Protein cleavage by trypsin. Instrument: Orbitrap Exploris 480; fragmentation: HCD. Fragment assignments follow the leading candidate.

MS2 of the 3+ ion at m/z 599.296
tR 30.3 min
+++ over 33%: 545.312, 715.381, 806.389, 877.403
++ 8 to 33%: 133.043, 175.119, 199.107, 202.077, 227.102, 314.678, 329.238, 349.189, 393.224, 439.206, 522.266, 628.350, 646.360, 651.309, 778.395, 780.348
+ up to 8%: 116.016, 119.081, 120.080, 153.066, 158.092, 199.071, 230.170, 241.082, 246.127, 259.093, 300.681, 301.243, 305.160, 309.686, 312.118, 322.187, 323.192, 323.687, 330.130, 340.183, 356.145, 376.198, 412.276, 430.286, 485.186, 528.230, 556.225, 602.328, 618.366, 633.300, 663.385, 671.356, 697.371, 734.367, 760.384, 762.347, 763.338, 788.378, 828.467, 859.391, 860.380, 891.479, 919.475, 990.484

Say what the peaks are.
175.119 is y(1) +R, 322.187 is y(2) +F, 393.224 is y(3) +A, 522.266 is y(4) +E, 651.309 is y(5) +E, 780.348 is y(6) +E, 877.403 is y(7) +P, 439.206 is y(7)++, 990.484 is y(8) +I, 329.238 is b(1) +[TMT6plex]-V, 430.286 is b(2) +T, 545.312 is b(3) +D, 646.360 is b(4) +T, 806.389 is b(5) +C[Carbamidomethyl], 919.475 is b(6) +I, 158.092 is y(1)-NH3, 305.160 is y(2)-NH3, 376.198 is y(3)-NH3, 633.300 is y(5)-H2O, 762.347 is y(6)-H2O, 859.391 is y(7)-H2O, 860.380 is y(7)-NH3, 412.276 is b(2)-H2O, 628.350 is b(4)-H2O, 788.378 is b(5)-H2O, 301.243 is a(1), 618.366 is a(4), 778.395 is a(5), 891.479 is a(6), 199.107 is int PE-CO, 227.102 is int PE, 241.082 is int EE-H2O, 259.093 is int EE, 312.118 is int EEA-H2O, 330.130 is int EEA, 340.183 is int IPE, 356.145 is int PEE, 485.186 is int PEEE, 556.225 is int PEEEA, 120.080 is imm(F), 133.043 is imm(C(cam)), 230.170 is whole tag

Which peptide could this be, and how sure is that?
[TMT6plex]-VTDTC[Carbamidomethyl]IPEEEAFR, almost certain, 99%

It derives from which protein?
Deoxyhypusine synthase (EU348_06370, A0A411DKD4, Chryseobacterium indologenes), residues 112 to 124; it is shared, with other genes numbering 4.